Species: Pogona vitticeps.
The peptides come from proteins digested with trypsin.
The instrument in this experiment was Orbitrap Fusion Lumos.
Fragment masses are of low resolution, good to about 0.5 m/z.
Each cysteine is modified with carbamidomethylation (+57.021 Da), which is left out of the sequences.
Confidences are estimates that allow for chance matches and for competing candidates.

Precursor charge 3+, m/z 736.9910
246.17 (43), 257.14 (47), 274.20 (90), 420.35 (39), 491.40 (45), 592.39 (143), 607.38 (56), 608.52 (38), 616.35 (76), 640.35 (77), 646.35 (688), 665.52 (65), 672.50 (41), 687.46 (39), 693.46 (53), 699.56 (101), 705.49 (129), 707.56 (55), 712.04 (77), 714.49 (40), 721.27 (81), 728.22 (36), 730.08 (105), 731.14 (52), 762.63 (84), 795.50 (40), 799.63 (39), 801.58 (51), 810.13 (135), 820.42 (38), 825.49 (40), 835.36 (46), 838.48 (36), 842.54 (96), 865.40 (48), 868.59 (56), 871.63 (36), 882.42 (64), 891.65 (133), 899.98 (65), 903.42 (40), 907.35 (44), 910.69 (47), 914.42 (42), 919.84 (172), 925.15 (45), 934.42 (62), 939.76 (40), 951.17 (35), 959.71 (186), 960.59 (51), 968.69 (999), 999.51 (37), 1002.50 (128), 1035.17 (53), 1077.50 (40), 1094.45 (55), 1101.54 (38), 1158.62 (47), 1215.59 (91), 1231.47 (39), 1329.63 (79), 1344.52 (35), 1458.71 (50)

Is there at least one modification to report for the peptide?
No, none.

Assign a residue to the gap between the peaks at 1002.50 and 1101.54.
Observed difference: 99.04. Matching residue: valine (V). Residue mass: 99.07.

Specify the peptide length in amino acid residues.
The peptide is 20 residues long.

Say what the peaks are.
ion	m/z
y4	420.35
y5 +A	491.40
y6 +T	592.39
y7 +L	705.49
y8 +H	842.54
y9 +C	1002.50
y10 +V	1101.54
y11 +G	1158.62
y12 +G	1215.59
y13 +N	1329.63
y13^2	665.52
y14 +E	1458.71
y14^2	730.08
y15^2 +C	810.13
y16^2 +Y	891.65
y17^2 +G	919.84
y18^2 +P	968.69
y18^3	646.35
y19^3 +C	699.56
b2 +LC	274.20
y7-H2O	687.46
y8-NH3	825.49
y18-H2O^2	959.71
y14-H2O^2 or y14-NH3^2	721.27

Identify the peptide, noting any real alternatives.
LCPGYCENGGVCHLTASGTR
Reliability: very high, 99%